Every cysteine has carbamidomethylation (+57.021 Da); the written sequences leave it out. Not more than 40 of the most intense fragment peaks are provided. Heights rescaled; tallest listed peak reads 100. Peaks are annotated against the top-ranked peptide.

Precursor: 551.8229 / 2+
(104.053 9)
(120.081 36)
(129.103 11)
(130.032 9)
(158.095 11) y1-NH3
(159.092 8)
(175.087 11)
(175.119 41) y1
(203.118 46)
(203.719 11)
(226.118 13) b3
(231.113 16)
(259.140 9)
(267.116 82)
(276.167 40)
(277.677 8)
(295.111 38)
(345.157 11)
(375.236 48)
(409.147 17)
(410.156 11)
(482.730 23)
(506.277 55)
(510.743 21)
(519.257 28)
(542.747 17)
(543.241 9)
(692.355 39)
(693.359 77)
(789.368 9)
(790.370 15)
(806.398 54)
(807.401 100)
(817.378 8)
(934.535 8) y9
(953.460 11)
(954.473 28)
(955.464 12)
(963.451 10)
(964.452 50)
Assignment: PAGPQVPPLAR
P(correct): 40%

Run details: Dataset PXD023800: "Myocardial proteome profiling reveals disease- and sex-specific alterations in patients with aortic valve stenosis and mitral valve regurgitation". The sample was taken from Homo sapiens. The protein sample was treated with trypsin for digestion. MS2 fragmentation method: HCD.